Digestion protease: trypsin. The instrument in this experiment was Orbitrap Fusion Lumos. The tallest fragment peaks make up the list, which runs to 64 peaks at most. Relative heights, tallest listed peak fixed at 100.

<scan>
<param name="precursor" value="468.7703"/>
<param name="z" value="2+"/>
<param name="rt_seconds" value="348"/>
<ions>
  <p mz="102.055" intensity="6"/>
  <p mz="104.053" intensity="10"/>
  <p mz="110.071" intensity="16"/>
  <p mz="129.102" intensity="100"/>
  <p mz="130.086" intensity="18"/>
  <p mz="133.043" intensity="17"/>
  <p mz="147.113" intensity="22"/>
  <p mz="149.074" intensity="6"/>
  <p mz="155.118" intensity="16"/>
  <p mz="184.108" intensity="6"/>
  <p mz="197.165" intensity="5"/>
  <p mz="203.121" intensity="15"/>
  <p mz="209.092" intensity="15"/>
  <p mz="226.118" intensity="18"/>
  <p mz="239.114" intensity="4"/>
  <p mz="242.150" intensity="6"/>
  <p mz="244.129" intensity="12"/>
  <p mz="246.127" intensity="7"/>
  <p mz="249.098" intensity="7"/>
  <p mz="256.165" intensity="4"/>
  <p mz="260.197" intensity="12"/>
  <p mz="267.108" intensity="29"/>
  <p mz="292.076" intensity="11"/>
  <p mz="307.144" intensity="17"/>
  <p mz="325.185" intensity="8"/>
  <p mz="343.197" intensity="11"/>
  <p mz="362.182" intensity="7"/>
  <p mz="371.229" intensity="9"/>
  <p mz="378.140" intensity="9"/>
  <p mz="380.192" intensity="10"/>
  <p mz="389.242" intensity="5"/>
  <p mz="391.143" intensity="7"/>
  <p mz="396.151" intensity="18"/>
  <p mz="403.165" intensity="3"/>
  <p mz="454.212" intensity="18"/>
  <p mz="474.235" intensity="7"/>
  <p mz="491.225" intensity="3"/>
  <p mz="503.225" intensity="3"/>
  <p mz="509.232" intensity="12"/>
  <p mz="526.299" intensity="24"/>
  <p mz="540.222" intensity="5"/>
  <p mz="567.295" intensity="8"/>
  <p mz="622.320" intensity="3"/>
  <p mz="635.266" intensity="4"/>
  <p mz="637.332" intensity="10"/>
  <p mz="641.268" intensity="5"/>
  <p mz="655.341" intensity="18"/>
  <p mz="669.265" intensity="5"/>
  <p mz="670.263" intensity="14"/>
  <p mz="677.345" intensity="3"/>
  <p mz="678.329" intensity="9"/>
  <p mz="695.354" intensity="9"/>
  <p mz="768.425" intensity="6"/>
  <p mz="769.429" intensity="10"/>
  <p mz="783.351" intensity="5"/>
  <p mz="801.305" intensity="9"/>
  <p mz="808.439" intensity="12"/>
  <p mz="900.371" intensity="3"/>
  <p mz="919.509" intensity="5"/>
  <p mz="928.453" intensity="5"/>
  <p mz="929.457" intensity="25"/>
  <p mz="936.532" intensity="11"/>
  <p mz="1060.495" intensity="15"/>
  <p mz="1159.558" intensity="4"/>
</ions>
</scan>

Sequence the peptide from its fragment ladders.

A precursor at m/z 468.7703 with charge 2+ means a neutral mass of 935.526 Da.

y ladder from the C-terminus, baseline water + proton = 19.018:
y1 147.113: +128.095 = K
y2 307.144: +160.031 = C(+57.02)
y3 454.212: +147.068 = F
y4 567.295: +113.083 = L/I
y5 695.354: +128.059 = Q
y6 808.439: +113.085 = L/I
Mass difference, last y ion to MH+: 128.09 = K

The matched peptide is KLQIFC(+57.02)K, calculated mass 935.526 Da. Telling L from I takes more than these masses.

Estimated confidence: secure, 99%
What each peak is: y1-H2O at 129.102, y1 at 147.113, y1-NH3 at 130.086, y3 at 454.212, imm C(cam) at 133.043, y2 at 307.144, y6 at 808.439, parent at 936.532, y5-NH3 at 678.329, y5 at 695.354, y4 at 567.295